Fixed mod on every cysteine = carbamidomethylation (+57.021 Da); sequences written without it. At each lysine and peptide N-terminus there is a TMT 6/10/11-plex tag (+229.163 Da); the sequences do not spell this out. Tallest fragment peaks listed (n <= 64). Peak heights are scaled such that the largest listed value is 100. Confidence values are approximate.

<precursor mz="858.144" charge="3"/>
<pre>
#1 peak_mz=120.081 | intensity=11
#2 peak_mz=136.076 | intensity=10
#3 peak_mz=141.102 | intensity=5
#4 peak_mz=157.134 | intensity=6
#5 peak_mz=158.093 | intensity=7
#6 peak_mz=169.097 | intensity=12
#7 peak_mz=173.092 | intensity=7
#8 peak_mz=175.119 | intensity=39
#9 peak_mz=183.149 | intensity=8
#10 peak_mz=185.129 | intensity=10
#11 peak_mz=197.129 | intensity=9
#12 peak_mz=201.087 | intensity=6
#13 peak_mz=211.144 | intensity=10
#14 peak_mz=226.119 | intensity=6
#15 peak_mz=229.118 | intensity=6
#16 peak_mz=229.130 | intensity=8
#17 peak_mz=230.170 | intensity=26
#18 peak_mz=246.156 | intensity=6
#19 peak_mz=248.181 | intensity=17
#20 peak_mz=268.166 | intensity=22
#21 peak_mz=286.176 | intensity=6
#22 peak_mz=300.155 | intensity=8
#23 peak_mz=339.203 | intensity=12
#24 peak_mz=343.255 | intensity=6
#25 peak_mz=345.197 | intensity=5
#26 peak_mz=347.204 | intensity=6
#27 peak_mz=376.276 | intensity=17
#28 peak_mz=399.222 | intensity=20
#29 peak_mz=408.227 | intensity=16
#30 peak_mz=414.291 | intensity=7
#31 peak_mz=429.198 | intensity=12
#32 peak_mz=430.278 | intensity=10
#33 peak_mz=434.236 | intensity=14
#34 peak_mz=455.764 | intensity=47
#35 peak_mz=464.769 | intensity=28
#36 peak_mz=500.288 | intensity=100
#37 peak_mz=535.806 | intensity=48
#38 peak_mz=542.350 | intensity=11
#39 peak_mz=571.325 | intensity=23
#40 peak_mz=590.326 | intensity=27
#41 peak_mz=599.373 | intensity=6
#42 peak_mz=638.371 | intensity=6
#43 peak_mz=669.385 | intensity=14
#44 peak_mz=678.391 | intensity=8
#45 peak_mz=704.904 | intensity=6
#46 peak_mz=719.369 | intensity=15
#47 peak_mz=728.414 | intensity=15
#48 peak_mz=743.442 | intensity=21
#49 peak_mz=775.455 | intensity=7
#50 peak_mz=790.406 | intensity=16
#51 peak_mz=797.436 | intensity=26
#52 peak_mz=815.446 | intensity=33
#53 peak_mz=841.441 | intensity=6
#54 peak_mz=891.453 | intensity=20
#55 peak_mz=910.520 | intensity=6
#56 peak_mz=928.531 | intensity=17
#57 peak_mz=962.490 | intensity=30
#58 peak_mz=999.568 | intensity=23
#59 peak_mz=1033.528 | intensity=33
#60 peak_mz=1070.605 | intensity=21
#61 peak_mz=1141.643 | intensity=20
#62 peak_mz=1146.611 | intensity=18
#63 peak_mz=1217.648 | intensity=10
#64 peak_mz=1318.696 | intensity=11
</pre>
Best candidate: LAQGESLAAALTAIAATAEGVSTAR
Assignment confidence: 99%
Formula: C107[13C]4H191N30[15N]O38
Calculated mass: 2571.4071 Da
Backbone bonds with an ion: 23 of 24
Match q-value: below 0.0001
Observed mass: 2571.410 Da
Ions assigned: 157.134 internal LA-CO | 158.093 y1-NH3 | 173.092 internal TA | 175.119 y1 | 185.129 internal LA | 201.087 internal AE | 229.130 y2-NH3 | 230.170 cleaved tag | 246.156 y2 | 268.166 internal ALT-H2O | 286.176 internal ALT | 343.255 b1 | 347.204 y3 | 414.291 b2 | 434.236 y4 | 542.350 b3 | 590.326 y6 | 599.373 b4 | 719.369 y7 | 728.414 b5 | 790.406 y8 | 797.436 b6-H2O | 815.446 b6 | 891.453 y9 | 910.520 b7-H2O | 928.531 b7 | 962.490 y10 | 999.568 b8 | 1033.528 y11 | 1070.605 b9 | 1141.643 b10 | 1146.611 y12 | 1217.648 y13 | 1318.696 y14

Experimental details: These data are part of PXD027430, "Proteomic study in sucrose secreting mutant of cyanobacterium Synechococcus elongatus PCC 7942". The sample analysed here came from Synechococcus elongatus PCC 7942 = FACHB-805. Conditions of this sample: strain: PCC 7942. Digestion of the proteins employed trypsin. The data come from Q Exactive HF.